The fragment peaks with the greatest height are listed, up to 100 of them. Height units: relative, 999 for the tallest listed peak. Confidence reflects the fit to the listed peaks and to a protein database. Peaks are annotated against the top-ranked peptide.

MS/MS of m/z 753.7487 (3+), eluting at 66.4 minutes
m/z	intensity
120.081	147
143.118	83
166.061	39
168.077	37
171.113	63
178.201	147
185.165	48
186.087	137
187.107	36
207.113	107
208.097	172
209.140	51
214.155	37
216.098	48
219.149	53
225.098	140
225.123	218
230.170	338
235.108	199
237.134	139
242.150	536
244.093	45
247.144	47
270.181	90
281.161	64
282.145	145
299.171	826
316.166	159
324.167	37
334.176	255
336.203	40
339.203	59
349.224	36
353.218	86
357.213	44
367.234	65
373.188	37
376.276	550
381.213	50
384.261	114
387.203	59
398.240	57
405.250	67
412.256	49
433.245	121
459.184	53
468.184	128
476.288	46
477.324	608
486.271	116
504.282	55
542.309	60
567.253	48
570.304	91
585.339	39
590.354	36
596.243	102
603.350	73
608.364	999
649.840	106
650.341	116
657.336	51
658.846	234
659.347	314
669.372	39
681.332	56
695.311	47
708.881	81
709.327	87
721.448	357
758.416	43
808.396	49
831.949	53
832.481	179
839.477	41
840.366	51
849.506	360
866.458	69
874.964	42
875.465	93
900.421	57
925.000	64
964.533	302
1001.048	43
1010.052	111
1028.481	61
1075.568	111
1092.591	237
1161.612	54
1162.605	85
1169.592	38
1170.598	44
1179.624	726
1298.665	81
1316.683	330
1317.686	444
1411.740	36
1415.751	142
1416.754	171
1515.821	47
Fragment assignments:
120.081 → imm F
143.118 → internal GL-CO
171.113 → internal GL
186.087 → internal QG
187.107 → internal VS
207.113 → internal SF-CO
209.140 → internal VH-CO
214.155 → a2
216.098 → internal SQ
219.149 → internal FV-CO
225.098 → internal HS
225.123 → b2-NH3
230.170 → intact tag
235.108 → internal SF
237.134 → internal VH
242.150 → b2
244.093 → internal QD
247.144 → internal FV
270.181 → internal GLV
281.161 → b3-H2O
282.145 → b3-NH3
299.171 → b3
316.166 → internal VSF-H2O
324.167 → internal VHS
334.176 → internal VSF
336.203 → internal VVH
357.213 → internal GLVS
373.188 → internal QIM
376.276 → y1
384.261 → a4
398.240 → internal QGLV
412.256 → b4
433.245 → internal VSFV
459.184 → internal SQDQ
468.184 → internal HSQD
477.324 → y2
590.354 → y3-H2O
608.364 → y3
649.840 → y9-H2O^2
650.341 → y9-H2O^2 M+1
658.846 → y9^2
659.347 → y9^2 M+1
721.448 → y4
832.481 → y5-NH3
849.506 → y5
866.458 → y13-NH3^2
874.964 → y13^2
964.533 → y6
1075.568 → y7-NH3
1092.591 → y7
1161.612 → y8-H2O
1162.605 → y8-NH3
1179.624 → y8
1298.665 → y9-H2O
1316.683 → y9
1317.686 → y9 M+1
1415.751 → y10
1416.754 → y10 M+1
Peptide: LQGLVSFVVHSQDQIMTK(tmt) (confidence 99%)
Theoretical neutral mass: 2258.2296 Da
Precursor error: -2.3 ppm
Intensity explained: 81%
Cleavages seen: 14 of 17
Species: Mus musculus
Order taken from the database: L1-Q2, S6-V8

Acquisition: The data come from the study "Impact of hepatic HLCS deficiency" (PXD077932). Organism of origin: Mus musculus. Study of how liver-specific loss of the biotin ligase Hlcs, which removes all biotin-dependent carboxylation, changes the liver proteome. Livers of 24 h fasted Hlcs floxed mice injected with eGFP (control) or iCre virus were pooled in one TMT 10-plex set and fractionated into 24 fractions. Recorded for this sample: run type: fraction series; material: liver; genotype: Hlcs floxed; time: 24 h fasted; tmt mix: eGFP-injected control and iCre-injected Hlcs liver knockout; fraction: 10. Enzyme used for proteolysis: trypsin. Spectra from Orbitrap Fusion Lumos, fragmentation method HCD.